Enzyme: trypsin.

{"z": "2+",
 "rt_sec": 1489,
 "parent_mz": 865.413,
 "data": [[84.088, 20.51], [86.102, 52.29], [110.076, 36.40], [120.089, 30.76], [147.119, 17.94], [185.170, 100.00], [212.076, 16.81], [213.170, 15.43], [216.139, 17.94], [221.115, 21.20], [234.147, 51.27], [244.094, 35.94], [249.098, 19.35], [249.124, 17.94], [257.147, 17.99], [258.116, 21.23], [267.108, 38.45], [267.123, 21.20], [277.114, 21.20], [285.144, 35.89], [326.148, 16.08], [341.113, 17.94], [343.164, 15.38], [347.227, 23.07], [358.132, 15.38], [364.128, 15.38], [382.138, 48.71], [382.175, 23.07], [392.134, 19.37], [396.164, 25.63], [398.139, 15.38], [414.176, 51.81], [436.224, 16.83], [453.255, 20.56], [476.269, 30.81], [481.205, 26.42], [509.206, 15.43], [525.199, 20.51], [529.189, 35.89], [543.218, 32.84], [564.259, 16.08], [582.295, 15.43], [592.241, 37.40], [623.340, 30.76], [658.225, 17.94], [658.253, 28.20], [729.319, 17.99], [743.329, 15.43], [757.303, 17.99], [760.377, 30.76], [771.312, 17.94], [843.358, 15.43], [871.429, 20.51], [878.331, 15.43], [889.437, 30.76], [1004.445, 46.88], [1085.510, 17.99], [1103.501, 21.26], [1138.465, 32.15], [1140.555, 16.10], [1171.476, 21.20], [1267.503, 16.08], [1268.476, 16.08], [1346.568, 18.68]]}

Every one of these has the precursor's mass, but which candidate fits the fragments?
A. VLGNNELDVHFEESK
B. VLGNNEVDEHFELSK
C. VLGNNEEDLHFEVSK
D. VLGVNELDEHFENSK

Option B: VLGNNEVDEHFELSK. Tally of matched b and y ions: 2 for A, 8 for B, 2 for C and 1 for D.

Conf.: 99%
Peaks accounted for: 234.147: y2, 347.227: y3, 476.269: y4, 623.340: y5, 760.377: y6, 889.437: y7, 1004.445: y8, 1103.501: y9, 1346.568: y11, 216.139: y2-H2O, 871.429: y7-H2O, 436.224: y7-H2O^2+, 1085.510: y9-H2O, 185.170: a2, 343.164: int. NEV, 358.132: int. NNE, 364.128: int. DEH-H2O, 382.138: int. DEH, 396.164: int. EHF-H2O, 414.176: int. EHF, 481.205: int. VDEH, 543.218: int. EHFE